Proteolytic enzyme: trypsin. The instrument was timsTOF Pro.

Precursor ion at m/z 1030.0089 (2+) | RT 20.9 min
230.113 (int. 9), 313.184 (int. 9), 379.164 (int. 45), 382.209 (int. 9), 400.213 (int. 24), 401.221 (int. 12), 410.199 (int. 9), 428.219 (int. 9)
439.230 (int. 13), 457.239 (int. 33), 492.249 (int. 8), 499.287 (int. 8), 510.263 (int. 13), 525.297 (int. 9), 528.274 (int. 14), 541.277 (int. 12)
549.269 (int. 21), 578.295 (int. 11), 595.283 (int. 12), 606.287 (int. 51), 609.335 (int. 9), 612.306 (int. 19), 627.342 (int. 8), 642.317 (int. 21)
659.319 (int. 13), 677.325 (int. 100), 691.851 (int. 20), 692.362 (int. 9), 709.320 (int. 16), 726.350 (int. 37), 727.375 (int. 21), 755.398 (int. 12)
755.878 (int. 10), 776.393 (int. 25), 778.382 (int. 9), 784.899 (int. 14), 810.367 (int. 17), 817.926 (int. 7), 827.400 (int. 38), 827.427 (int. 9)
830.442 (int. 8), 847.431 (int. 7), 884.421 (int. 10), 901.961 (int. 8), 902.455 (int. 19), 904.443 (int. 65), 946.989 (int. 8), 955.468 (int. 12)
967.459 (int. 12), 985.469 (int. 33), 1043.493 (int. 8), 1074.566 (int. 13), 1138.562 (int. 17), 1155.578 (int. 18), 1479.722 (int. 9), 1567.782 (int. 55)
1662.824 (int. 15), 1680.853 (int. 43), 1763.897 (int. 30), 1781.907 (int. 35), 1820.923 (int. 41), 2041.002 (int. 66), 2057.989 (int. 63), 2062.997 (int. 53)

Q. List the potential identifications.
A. IQANNANTGTGIGAVAGGLTGAM
Est. probability: 99%
Could also be: none

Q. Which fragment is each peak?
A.
230.113: int(TGA)
313.184: b3
379.164: y4
410.199: b4-NH3
492.249: y5
541.277: b5
549.269: y6
595.283: b6-NH3
606.287: y7
612.306: b6
659.319: y8-H2O
677.325: y8
709.320: b7-NH3
726.350: b7
776.393: y9
810.367: b8-NH3
827.400: b8
847.431: y10
884.421: b9
904.443: y11
967.459: b10-H2O
985.469: b10
1074.566: y13
1138.562: b12-NH3
1155.578: b12
1567.782: b18
1662.824: b19-H2O
1680.853: b19
1763.897: b20-H2O
1781.907: b20
1820.923: b21-H2O

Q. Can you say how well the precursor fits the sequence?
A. -6.4 ppm, based on a calculated m/z of 1030.0155.